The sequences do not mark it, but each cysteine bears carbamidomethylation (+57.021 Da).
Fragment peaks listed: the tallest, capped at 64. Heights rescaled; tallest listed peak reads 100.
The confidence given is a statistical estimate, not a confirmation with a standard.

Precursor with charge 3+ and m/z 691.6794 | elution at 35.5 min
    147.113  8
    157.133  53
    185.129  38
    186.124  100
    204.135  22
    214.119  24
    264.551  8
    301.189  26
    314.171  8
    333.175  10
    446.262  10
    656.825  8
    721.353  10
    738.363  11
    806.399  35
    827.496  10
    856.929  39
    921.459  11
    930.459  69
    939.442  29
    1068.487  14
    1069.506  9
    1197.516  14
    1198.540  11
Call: NVFTGLESRPYSTATSSQK
Conf.: very likely
Other candidates: none close
Mods: none | Chemical formula: C89H141N25O32 | Calculated mass: 2072.0174 Da | Precursor mass error: -0.5 ppm | Cleavages seen: 7 of 18 | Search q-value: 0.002 | Stretches of unproven order: N1-V2, G5-L6, S8-R9, P10-Q18
Assigned peaks: y1 at 147.11 | a2 at 186.12 | b2 at 214.12 | y12++ at 656.83 | y13++ at 721.35 | y15++ at 806.40 | y16++ at 856.93 | y17-H2O++ at 921.46 | y17++ at 930.46 | y10 at 1069.51
Further peaks fit a co-eluting peptide: ALEESNYELEGK, charge 2, m/z 691.33; its peaks: b2 at 185.13 | y2 at 204.14 | b3 at 314.17 | y3 at 333.18 | y4 at 446.26 | y6 at 738.36 | y8 at 939.44 | y9 at 1068.49

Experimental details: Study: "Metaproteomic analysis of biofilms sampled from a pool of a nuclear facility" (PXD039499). Biofilms were scraped from the walls of a nuclear facility storage pool at four locations. Each sample was analysed once by metaproteomics to identify taxa and compare the functions of the two main genera. Experimental condition: organism: biofilm bacterial community (Sphingomonas, Caulobacter, Acidovorax); material: biofilm scraped from pool wall; setting: storage pool for radioactive materials in a nuclear facility. Proteins were subjected to digestion with trypsin. The instrument in this experiment was Q Exactive HF.